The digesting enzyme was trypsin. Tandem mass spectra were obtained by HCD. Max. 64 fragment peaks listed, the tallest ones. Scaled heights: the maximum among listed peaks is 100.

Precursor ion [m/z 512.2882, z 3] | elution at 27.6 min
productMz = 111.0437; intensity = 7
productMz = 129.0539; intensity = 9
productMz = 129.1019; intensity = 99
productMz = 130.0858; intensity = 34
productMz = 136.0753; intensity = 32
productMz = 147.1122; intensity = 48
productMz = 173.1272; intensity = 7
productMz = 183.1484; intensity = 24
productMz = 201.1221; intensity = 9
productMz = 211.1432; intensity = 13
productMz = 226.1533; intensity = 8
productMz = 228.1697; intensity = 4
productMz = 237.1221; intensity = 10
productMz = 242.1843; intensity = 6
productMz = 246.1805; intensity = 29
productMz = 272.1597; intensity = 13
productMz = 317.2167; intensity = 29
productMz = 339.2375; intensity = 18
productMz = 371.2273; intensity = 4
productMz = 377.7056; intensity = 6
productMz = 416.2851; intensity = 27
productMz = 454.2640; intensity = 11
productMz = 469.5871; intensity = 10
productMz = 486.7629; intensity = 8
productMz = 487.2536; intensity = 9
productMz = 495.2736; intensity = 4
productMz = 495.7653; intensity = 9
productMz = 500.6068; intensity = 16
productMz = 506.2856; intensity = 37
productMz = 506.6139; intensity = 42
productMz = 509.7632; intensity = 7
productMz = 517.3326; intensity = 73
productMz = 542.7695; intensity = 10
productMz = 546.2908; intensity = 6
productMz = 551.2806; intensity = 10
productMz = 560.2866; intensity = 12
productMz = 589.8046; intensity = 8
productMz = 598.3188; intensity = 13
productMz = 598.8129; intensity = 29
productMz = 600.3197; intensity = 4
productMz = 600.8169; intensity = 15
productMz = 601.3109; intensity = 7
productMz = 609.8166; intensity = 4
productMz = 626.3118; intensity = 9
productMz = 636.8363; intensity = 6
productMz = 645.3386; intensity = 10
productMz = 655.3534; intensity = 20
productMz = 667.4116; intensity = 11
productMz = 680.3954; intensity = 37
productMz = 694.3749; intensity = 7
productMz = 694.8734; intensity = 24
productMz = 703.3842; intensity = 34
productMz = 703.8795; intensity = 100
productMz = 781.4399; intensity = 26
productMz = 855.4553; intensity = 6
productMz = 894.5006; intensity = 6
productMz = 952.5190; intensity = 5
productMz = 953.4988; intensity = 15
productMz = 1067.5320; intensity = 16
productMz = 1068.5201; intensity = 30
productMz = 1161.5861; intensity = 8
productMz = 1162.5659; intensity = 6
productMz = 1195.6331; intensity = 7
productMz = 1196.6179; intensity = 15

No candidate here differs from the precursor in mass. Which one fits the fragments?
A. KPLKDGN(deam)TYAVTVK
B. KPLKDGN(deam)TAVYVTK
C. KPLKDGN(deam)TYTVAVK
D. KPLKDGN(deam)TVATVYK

C, which is KPLKDGN(deam)TYTVAVK. Ion types: b and y; matched: 18 for A, 14 for B, 22 for C and 14 for D.

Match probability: 0.99
Peaks accounted for:
* 147.11 = y1
* 246.18 = y2
* 317.22 = y3
* 416.29 = y4
* 517.33 = y5
* 680.40 = y6
* 781.44 = y7
* 953.50 = y9
* 1068.52 = y10
* 1196.62 = y11
* 598.81 = y11++
* 655.35 = y12++
* 703.88 = y13++
* 469.59 = y13+++
* 226.15 = b2
* 339.24 = b3
* 377.71 = b7++
* 855.46 = b8
* 509.76 = b9++
* 560.29 = b10++
* 609.82 = b11++
* 645.34 = b12++
* 694.87 = b13++
* 129.10 = y1-H2O
* 130.09 = y1-NH3
* 228.17 = y2-H2O
* 589.80 = y11-H2O++
* 551.28 = b10-H2O++
* 600.82 = b11-H2O++
* 601.31 = b11-NH3++
* 506.29 = precursor-H2O+++
* 506.61 = precursor-NH3+++
* 173.13 = int TV-CO
* 183.15 = int PL-CO
* 201.12 = int TV
* 211.14 = int PL
* 242.18 = int LK
* 272.16 = int TVA
* 371.23 = int TVAV
* 454.26 = int PLKD
* 626.31 = int PLKDGN(deam)
* 136.08 = imm(Y)